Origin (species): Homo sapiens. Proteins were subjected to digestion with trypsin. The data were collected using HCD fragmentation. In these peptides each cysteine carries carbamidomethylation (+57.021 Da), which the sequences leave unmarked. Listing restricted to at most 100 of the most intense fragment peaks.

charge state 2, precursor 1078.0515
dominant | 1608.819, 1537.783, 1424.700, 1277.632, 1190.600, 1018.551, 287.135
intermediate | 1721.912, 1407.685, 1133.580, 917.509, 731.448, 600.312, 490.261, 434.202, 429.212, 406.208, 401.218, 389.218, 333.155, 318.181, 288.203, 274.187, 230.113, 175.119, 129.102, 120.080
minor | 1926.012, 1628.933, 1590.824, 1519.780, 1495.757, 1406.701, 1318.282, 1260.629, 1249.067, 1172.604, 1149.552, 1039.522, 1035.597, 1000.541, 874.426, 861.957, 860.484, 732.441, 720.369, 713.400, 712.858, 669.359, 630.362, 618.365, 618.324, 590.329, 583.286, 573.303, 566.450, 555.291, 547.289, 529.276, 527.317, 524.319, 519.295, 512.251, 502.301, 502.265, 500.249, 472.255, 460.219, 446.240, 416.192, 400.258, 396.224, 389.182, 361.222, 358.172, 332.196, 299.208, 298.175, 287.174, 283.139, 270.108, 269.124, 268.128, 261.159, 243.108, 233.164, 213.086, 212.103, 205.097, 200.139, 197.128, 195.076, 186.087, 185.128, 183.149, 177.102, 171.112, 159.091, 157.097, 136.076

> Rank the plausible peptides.
TQGFLALFSGDTGEIKSEVR, probability 99%

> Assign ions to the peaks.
[(175.119, "y1"), (274.187, "y2"), (490.261, "y4"), (860.484, "y7"), (917.509, "y8"), (1018.551, "y9"), (1133.580, "y10"), (1190.600, "y11"), (1277.632, "y12"), (1424.700, "y13"), (712.858, "y13++"), (1608.819, "y15"), (1721.912, "y16"), (1926.012, "y18"), (230.113, "b2"), (287.135, "b3"), (434.202, "b4"), (547.289, "b5"), (618.324, "b6"), (472.255, "y4-H2O"), (1000.541, "y9-H2O"), (1406.701, "y13-H2O"), (1407.685, "y13-NH3"), (1519.780, "y14-H2O"), (1590.824, "y15-H2O"), (212.103, "b2-H2O"), (213.086, "b2-NH3"), (269.124, "b3-H2O"), (270.108, "b3-NH3"), (416.192, "b4-H2O"), (529.276, "b5-H2O"), (600.312, "b6-H2O"), (713.400, "b7-H2O"), (406.208, "a4"), (519.295, "a5"), (590.329, "a6"), (177.102, "internal GF-CO"), (185.128, "internal LA"), (186.087, "internal QG"), (205.097, "internal GF"), (233.164, "internal FL-CO"), (261.159, "internal FL"), (318.181, "internal GFL"), (332.196, "internal FLA"), (333.155, "internal QGF"), (389.218, "internal GFLA"), (446.240, "internal QGFL"), (120.080, "imm(F)")]

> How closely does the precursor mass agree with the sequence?
theoretical_mz=1078.0551; error=-3.4 ppm.

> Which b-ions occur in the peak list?
b2, b3, b4, b5 and b6.

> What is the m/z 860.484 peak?
Assignment for m/z 860.484: y7, i.e. the last 7 residues (EIKSEVR), charge 1+.

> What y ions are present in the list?
y1, y2, y4, y7, y8, y9, y10, y11, y12, y13, y15, y16 and y18.